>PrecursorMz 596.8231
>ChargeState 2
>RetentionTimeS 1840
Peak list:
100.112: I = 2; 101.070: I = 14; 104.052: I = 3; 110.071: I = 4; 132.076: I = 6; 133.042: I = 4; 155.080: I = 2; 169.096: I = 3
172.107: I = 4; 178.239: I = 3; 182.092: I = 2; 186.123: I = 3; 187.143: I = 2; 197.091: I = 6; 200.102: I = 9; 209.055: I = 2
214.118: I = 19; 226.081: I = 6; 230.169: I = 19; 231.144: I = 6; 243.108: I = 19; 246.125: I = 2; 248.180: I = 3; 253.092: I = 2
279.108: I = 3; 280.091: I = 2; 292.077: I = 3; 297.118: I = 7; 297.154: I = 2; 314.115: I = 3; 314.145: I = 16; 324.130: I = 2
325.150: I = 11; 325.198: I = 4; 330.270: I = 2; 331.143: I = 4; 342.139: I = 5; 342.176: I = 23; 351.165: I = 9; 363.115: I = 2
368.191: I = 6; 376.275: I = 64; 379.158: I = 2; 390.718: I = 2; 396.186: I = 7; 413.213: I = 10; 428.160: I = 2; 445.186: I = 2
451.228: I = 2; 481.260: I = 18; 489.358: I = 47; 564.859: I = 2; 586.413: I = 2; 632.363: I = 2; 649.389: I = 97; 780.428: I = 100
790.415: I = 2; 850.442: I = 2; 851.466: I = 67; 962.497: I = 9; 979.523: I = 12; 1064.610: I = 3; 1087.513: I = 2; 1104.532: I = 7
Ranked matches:
  VNQAMC(+57.02)LK(+229.16), 99%
Calculated monoisotopic mass: 1191.6307 Da; Precursor error: +0.8 ppm; Matched intensity: 81%; Protein: L-gulonate 3-dehydrogenase (CRYL1, A0ABI7YSW0); Position in protein: 280-287; Organism: Felis catus; Measured neutral mass: 1191.632 Da
What each peak is: y4 (780.428) | y3 (649.389) | y5 (851.466) | y1 (376.275) | y2 (489.358) | b3 (342.176) | whole tag (230.169) | NQ internal (243.108) | b2 (214.118) | NQA internal (314.145) | Imm-Q (101.070) | y6 (979.523) | b3-NH3 (325.150) | b4 (413.213) | y6-NH3 (962.497) | QA internal (200.102) | b4-NH3 (396.186) | b2-NH3 (197.091) | Imm-C(cam) (133.042) | QA-CO internal (172.107) | QAM internal (331.143) | MC(+57.02) internal (292.077) | a2 (186.123) | Imm-M (104.052) | y3-NH3 (632.363) | AMC(+57.02) internal (363.115) | NQAM internal (445.186) | y4++ (390.718)

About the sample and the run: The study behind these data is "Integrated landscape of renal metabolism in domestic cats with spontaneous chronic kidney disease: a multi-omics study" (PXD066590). Derived from Felis catus. Sample details: material: kidney cortex. The protease here was trypsin. Instrument | Orbitrap Fusion Lumos.